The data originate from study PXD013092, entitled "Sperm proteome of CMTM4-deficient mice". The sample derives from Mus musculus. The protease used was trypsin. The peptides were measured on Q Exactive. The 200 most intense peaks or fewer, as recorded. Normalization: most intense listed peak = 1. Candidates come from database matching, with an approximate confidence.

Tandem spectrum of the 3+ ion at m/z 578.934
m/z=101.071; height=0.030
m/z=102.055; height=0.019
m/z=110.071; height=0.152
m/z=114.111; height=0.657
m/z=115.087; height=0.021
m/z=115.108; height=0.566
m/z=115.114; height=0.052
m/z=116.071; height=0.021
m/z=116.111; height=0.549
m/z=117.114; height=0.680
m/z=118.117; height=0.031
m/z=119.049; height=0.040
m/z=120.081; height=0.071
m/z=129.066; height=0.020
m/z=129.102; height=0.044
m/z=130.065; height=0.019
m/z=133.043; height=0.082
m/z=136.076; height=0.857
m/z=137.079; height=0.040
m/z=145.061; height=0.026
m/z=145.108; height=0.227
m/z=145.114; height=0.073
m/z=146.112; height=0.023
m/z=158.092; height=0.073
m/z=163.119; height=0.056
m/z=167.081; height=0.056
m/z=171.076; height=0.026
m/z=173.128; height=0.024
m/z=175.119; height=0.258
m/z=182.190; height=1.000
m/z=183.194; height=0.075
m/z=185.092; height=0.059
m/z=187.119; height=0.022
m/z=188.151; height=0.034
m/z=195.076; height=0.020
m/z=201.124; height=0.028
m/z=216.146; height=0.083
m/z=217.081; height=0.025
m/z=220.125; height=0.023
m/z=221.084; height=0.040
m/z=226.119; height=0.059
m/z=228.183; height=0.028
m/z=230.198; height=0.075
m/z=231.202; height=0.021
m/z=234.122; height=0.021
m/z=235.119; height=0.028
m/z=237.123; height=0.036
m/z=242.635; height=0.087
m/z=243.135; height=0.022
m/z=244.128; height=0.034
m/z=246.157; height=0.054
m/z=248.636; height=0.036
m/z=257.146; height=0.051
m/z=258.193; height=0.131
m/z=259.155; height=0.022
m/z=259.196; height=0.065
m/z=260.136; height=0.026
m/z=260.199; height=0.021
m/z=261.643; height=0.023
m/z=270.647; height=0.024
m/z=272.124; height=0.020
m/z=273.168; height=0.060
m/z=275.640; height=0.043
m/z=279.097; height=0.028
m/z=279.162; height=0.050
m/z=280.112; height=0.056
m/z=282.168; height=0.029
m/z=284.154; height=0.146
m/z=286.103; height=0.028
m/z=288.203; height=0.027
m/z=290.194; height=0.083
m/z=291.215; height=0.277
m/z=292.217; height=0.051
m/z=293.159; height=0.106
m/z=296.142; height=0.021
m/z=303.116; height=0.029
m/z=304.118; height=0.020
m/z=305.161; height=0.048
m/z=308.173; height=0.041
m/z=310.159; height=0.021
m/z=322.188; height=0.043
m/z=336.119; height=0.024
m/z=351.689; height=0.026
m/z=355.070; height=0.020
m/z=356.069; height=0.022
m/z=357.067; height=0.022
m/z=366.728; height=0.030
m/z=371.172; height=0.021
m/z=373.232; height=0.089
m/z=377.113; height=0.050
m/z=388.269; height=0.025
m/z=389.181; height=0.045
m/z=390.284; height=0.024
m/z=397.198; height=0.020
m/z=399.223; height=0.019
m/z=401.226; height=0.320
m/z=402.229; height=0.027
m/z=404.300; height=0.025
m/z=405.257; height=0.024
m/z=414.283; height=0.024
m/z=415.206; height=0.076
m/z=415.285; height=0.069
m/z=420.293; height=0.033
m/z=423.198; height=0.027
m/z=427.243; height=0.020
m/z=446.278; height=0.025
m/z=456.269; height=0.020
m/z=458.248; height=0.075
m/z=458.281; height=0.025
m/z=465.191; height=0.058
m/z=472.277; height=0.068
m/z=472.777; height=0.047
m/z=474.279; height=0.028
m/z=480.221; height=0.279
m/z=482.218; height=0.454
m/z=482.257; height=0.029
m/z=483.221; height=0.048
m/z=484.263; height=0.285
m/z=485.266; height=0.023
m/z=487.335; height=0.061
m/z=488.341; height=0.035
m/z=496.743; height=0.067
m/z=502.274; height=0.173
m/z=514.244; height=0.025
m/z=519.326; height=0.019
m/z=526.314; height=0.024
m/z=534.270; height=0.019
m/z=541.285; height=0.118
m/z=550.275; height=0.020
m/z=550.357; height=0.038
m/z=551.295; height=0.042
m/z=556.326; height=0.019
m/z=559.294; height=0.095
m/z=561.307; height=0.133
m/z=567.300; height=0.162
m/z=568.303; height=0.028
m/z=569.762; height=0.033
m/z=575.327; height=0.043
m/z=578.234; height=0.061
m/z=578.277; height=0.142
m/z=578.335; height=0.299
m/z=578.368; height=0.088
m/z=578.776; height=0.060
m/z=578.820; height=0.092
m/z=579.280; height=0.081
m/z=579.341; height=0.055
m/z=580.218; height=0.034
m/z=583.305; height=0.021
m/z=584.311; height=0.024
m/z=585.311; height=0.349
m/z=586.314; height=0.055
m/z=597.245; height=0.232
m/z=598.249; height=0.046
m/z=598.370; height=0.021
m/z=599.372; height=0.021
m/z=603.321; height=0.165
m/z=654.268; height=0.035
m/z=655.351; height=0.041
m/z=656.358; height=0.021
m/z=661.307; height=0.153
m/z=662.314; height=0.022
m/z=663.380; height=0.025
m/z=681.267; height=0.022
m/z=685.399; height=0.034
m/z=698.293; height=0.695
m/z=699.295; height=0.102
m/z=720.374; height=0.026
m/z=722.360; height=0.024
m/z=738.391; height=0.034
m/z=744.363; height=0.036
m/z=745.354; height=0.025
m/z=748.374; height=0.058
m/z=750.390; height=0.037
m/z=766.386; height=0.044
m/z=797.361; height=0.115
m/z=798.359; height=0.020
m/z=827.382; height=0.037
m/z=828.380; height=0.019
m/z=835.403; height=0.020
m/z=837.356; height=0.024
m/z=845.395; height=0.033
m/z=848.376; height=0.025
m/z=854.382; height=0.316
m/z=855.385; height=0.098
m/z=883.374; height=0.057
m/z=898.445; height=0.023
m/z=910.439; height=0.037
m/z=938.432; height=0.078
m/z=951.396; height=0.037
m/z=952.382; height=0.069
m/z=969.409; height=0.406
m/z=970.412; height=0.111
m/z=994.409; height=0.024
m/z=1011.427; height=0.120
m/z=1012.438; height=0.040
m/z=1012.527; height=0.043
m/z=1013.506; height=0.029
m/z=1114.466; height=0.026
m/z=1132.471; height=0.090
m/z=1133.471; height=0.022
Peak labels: immonium Q (101.071), reporter (114.111), reporter (115.108), reporter (115.114), reporter (116.111), reporter (117.114), reporter isotope (118.117), immonium F (120.081), immonium C(cam) (133.043), immonium Y (136.076), immonium Y isotope (137.079), whole tag (145.108), whole tag isotope (146.112), y1-NH3 (158.092), VT-CO internal (173.128), y1 (175.119), a1 (188.151), VT internal (201.124), b1 (216.146), TD internal (217.081), N(deam)GV internal (272.124), b2 (273.168), YN(deam) internal (279.097), y2-NH3 (305.161), y2 (322.188), YN(deam)G internal (336.119), a3 (373.232), TDC(cam) internal (377.113), b3 (401.226), b3 isotope (402.229), y3-NH3 (465.191), a4 (474.279), y3 (482.218), y3 isotope (483.221), b4-H2O (484.263), b4-H2O isotope (485.266), b4 (502.274), a5 (575.327), b5-H2O (585.311), b5-H2O isotope (586.314), y4 (597.245), y4 isotope (598.249), b5 (603.321), y5-NH3 (681.267), y5 (698.293), y5 isotope (699.295), a6 (738.391), b6-H2O (748.374), b6 (766.386), y6 (797.361), y6 isotope (798.359), y7-NH3 (837.356), y7 (854.382), y7 isotope (855.385), a8 (910.439), b8 (938.432), y8-H2O (951.396), y8-NH3 (952.382), y8 (969.409), y8 isotope (970.412), y9-H2O (1114.466), y9 (1132.471), y9 isotope (1133.471)
Proposed sequence: (itraq4)-AGQTTYN(deam)GVTDC(cam)FR, confident
Modifications: an iTRAQ 4-plex tag on the N-terminus, deamidation on N7 and carbamidomethylation on C12 | Calculated monoisotopic mass: 1733.7801 Da | Matched intensity: 55% | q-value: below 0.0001 | Precursor neutral mass: 1733.780 Da | Order taken from the database: none